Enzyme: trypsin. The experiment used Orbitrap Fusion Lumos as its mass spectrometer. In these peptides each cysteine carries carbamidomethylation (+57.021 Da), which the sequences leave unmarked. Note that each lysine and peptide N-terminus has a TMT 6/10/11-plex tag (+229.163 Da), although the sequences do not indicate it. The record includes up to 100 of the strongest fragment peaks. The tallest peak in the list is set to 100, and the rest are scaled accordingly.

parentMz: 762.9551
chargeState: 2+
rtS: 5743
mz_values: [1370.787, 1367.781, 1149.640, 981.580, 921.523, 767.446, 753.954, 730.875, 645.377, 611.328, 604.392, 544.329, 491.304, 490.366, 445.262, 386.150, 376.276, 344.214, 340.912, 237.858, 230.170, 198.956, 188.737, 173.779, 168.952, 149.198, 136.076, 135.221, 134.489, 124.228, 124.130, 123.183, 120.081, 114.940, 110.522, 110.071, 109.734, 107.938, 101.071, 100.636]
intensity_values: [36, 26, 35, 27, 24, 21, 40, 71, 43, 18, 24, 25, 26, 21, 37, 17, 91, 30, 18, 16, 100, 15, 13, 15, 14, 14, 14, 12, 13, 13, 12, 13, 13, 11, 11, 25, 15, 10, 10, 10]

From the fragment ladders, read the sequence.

Precursor (2+) at m/z 762.9551: neutral mass 1523.896 Da.

Start at 19.018 (water plus a proton) and follow the y series from the C-terminus:
y1 376.276: +357.258 = K(+229.16)
y2 491.304: +115.028 = D
y3 604.392: +113.088 = L/I
y4 767.446: +163.054 = Y
y6 981.580: +214.134 = a gap, perhaps L/I + T
Subtracting the last y ion from MH+: 543.32 = a gap (residues unknown)

b series | from N-terminus | start H+ (1.007):
b1 344.214: +343.207 = N with the terminal +229.16
b2 445.262: +101.048 = T
b3 544.329: +99.067 = V
b4 645.377: +101.048 = T
b6 921.523: +276.146 = a gap, perhaps L/I + Y
b8 1149.640: +228.117 = a gap, perhaps D + L/I, or E + V
Remaining mass between the last b ion and MH+ - H2O: 357.25 = K(+229.16)

The complement of y 767.446 lies 113.09 from b 645.377: L/I

The peptide that matches is NTVTIYLDK, with a calculated mass of 1523.896 Da. The mass differences alone cannot distinguish L from I.

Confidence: very strong, 99%
Annotated peaks:
mz,ion
230.170,tag ion
376.276,y1
645.377,b4
753.954,precursor-H2O++
445.262,b2
1149.640,b8
344.214,b1
981.580,y6
491.304,y2
544.329,b3
921.523,b6
604.392,y3
767.446,y4
136.076,imm Y